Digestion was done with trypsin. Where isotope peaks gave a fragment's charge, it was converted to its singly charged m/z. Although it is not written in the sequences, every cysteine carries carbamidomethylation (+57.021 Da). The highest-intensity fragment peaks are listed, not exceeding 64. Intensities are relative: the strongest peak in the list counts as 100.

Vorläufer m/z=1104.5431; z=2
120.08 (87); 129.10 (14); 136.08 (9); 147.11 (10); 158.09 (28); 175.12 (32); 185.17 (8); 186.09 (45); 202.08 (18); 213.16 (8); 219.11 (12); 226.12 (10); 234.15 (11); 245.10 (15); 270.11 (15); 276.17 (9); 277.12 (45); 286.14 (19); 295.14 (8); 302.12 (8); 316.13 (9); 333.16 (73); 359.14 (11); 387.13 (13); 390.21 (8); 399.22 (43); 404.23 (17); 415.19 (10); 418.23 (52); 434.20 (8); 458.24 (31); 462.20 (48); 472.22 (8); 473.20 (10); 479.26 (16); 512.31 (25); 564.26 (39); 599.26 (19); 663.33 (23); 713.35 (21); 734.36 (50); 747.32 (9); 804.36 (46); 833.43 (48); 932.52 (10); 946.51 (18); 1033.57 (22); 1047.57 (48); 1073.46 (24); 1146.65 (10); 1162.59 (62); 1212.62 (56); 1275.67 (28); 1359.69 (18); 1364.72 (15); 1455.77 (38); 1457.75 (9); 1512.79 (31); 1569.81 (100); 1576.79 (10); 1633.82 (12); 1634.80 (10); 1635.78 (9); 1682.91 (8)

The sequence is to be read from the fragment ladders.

The precursor appears at m/z 1104.5431 with charge 2+; its neutral mass is 2207.072 Da.

y series, C-terminal end first, starting from the mass of water plus a proton (19.018):
y1 175.12: +156.10 = R
y2 276.17: +101.05 = T
y3 404.23: +128.06 = Q
y4 564.26: +160.03 = C(+57.02)
y5 663.33: +99.07 = V
y6 734.36: +71.03 = A
y7 833.43: +99.07 = V
y8 946.51: +113.08 = L/I
y9 1047.57: +101.06 = T
y10 1162.59: +115.02 = D
y11 1275.67: +113.08 = L/I
y? 1576.79: +301.12 = a gap that could be D + W
What remains between the final y ion and the whole peptide (MH+)? 631.29 = a gap, not read here

b ladder from the N-terminus, baseline proton = 1.007:
b2 186.09: +185.08 = a gap that could be A + N, or G + Q
b3 333.16: +147.07 = F
b4 462.20: +129.04 = E

From b 462.20, y 1576.79 and the neutral mass: 170.10 = a gap that could be A + V, or G + L/I

So far the sequence reads {185.08}FE{170.10}{301.12}LDTLVAVCQTR, with masses in place of the unread parts. L = Leu or Ile.

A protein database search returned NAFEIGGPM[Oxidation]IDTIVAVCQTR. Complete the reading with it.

- NA: calculated 185.080, observed 185.08
- IG: calculated 170.106, observed 170.10
- GPM[Oxidation]: calculated 301.110, observed 301.12
Peptide mass: 2207.071 Da (calculated).

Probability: 99%
Peak labels:
ion	m/z
y15-64	1569.81
F immonium	120.08
b3	333.16
y10	1162.59
y6	734.36
y9	1047.57
b4	462.20
y7	833.43
b2	186.09
int FE	277.12
y4	564.26
y13-64	1455.77
y1	175.12
y14-64	1512.79
y11	1275.67
a2	158.09
y5	663.33
y8	946.51
y3	404.23
int PM[Oxidation]	245.10
int AF	219.11
int GGPM[Oxidation]	359.14
int PM[Oxidation]ID	473.20
y14	1576.79
y2	276.17
b3-17	316.13
int IV-28	185.17
int IV	213.16
int FEI	390.21
a4	434.20